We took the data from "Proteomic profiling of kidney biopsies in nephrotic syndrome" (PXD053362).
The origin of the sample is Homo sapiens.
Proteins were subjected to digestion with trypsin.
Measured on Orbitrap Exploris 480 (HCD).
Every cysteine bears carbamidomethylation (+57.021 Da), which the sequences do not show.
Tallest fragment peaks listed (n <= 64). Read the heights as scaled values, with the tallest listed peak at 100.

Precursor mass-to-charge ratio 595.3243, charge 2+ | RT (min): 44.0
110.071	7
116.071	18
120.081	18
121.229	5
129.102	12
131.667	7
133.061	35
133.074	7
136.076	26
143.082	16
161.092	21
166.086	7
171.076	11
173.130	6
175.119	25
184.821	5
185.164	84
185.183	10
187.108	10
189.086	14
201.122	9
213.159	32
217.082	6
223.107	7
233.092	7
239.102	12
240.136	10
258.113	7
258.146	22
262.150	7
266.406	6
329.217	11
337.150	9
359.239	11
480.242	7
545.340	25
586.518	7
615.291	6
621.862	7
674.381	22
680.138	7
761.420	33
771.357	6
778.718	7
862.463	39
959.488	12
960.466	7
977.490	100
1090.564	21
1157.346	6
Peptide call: VLDTSESVALR (99%)
Calculated monoisotopic mass: 1188.6350 Da | Error: -0.8 ppm | Intensity explained: 63% | Backbone bonds with an ion: 8 of 10 | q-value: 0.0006 | From protein: Collagen alpha-1(VI) chain (COL6A1, P12109) | Species: Homo sapiens | Cleavage: one end was not made by the enzyme | Stretches of unproven order: S7-V8, A9-L10
Identified fragments:
110.071	7 "unknown"
116.071	18 "unknown"
120.081	18 "unknown"
121.229	5 "unknown"
129.102	12 "unknown"
131.667	7 "unknown"
133.061	35 "unknown"
133.074	7 "unknown"
136.076	26 "unknown"
143.082	16 "unknown"
161.092	21 "internal-TS-CO"
166.086	7 "unknown"
171.076	11 "internal-TS-H2O"
173.130	6 "unknown"
175.119	25 "y1"
184.821	5 "unknown"
185.164	84 "a2"
185.183	10 "unknown"
187.108	10 "internal-SV"
189.086	14 "internal-TS"
201.122	9 "unknown"
213.159	32 "b2"
217.082	6 "internal-DT"
223.107	7 "unknown"
233.092	7 "unknown"
239.102	12 "unknown"
240.136	10 "internal-SVA-H2O"
258.113	7 "unknown"
258.146	22 "internal-SVA"
262.150	7 "unknown"
266.406	6 "unknown"
329.217	11 "unknown"
337.150	9 "unknown"
359.239	11 "y3"
480.242	7 "y9-H2O^2+"
545.340	25 "y5"
586.518	7 "unknown"
615.291	6 "unknown"
621.862	7 "unknown"
674.381	22 "y6"
680.138	7 "unknown"
761.420	33 "y7"
771.357	6 "unknown"
778.718	7 "unknown"
862.463	39 "y8"
959.488	12 "y9-H2O"
960.466	7 "y9-NH3"
977.490	100 "y9"
1090.564	21 "y10"
1157.346	6 "unknown"